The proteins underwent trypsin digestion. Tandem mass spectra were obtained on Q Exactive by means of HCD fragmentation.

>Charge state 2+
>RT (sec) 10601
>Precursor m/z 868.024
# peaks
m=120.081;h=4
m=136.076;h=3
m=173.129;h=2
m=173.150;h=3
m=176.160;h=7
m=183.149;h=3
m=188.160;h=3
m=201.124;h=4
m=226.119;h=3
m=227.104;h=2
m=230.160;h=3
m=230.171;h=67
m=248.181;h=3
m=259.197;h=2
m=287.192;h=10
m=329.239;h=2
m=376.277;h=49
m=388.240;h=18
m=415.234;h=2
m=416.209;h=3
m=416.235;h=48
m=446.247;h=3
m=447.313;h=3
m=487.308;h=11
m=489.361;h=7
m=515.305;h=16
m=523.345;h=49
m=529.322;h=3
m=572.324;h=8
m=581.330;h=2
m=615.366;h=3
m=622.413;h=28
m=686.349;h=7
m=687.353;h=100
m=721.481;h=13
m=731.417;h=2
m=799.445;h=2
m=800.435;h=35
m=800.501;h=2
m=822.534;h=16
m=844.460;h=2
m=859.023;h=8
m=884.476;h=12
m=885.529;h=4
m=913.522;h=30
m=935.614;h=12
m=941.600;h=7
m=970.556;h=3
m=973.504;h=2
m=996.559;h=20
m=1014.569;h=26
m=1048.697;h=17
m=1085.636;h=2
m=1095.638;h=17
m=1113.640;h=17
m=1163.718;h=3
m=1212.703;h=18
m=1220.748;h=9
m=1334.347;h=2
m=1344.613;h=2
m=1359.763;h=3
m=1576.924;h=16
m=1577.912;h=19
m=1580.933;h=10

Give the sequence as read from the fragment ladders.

Precursor m/z 868.024, charge 2+, neutral mass 1734.033 Da.

Reading from the C-terminal end, the y series starts at water plus a proton (19.018):
y1 376.277: +357.259 = K(+229.16)
y2 523.345: +147.068 = F
y3 622.413: +99.068 = V
y4 721.481: +99.068 = V
y5 822.534: +101.053 = T
y6 935.614: +113.080 = L/I
y7 1048.697: +113.083 = L/I
y8 1163.718: +115.021 = D
y9 1220.748: +57.030 = G
From the last y ion up to MH+: 514.29 = a gap (could be E + R, or V + W, after taking off the terminal +229.16, in either order)

b ions, from the N-terminus, starting at a proton (1.007):
b1 287.192: +286.185 = G with the terminal +229.16
b2 416.235: +129.043 = E
b3 515.305: +99.070 = V
b4 572.324: +57.019 = G
b5 687.353: +115.029 = D
b6 800.435: +113.082 = L/I
b7 913.522: +113.087 = L/I
b8 1014.569: +101.047 = T
b9 1113.640: +99.071 = V
b10 1212.703: +99.063 = V
b11 1359.763: +147.060 = F
Spacing between the final b ion and MH+ minus water: 357.27 = K(+229.16)

The matched peptide is (tmt)-GEVGDILTVVFK(tmt), calculated mass 1734.033 Da. Note that the steps do not separate L from I.

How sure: 99%
Labelled peaks: 376.277 y(1)+ +K(tmt); 523.345 y(2)+ +F; 622.413 y(3)+ +V; 721.481 y(4)+ +V; 822.534 y(5)+ +T; 935.614 y(6)+ +L; 1048.697 y(7)+ +I; 1163.718 y(8)+ +D; 1220.748 y(9)+ +G; 287.192 b(1)+ +(tmt)-G; 416.235 b(2)+ +E; 515.305 b(3)+ +V; 572.324 b(4)+ +G; 687.353 b(5)+ +D; 800.435 b(6)+ +I; 913.522 b(7)+ +L; 1014.569 b(8)+ +T; 1113.640 b(9)+ +V; 1212.703 b(10)+ +V; 1359.763 b(11)+ +F; 996.559 b(8)-H2O+; 1095.638 b(9)-H2O+; 259.197 a(1)+; 388.240 a(2)+; 487.308 a(3)+; 885.529 a(7)+; 1085.636 a(9)+; 859.023 prec-H2O++; 173.129 internal TV-CO; 201.124 internal TV; 120.081 F immonium; 230.171 intact tag